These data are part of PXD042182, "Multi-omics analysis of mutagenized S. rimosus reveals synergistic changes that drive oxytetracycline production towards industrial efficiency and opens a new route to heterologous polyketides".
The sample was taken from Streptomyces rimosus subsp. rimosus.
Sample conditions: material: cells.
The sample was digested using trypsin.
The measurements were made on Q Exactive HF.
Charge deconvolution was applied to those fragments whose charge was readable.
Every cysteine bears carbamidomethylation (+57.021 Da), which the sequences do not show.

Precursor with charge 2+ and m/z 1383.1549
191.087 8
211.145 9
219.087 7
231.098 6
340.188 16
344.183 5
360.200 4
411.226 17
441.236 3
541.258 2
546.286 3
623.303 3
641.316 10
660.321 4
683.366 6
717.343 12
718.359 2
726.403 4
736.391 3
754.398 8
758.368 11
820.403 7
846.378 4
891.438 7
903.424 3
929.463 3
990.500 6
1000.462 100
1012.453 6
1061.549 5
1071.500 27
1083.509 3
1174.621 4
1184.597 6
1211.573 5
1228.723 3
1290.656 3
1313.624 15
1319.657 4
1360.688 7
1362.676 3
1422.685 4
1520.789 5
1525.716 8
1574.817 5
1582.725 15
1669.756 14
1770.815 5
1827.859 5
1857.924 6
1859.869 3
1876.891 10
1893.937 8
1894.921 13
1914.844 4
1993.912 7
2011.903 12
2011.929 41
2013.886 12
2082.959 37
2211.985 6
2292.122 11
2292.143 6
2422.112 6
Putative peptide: TELPLEAPSGTSGPDELAPGEGGGWGGAR (near certain)
Mods: none | Elemental formula: C118H181N33O44 | Calculated monoisotopic mass: 2764.2940 Da | Error: +0.4 ppm | Source protein: Molecular chaperone Hsp90 (SRIMR7_16025, A0ABY3Z5E6) | Position in protein: 419-447 | Precursor neutral mass: 2764.295 Da | Residues the ladder does not order: T1-E2, P14-D15, G26-R29
Peak identities:
  211.145 int. LP
  231.098 b2
  340.188 int. ELP
  344.183 b3
  360.200 y4
  411.226 int. PLEA
  441.236 b4
  546.286 y5
  623.303 int. PDELAP
  660.321 y7
  683.366 b6
  717.343 y8
  726.403 a7
  736.391 b7-18
  754.398 b7
  846.378 y9
  903.424 y10
  1000.462 y11
  1071.500 y12
  1184.597 y13
  1211.573 y26^2
  1313.624 y14
  1319.657 b14-18
  1525.716 y16
  1582.725 y17
  1669.756 y18
  1770.815 y19
  1827.859 y20
  1914.844 y21
  1993.912 y22-18
  2011.903 y22
  2082.959 y23
  2211.985 y24
  2422.112 y26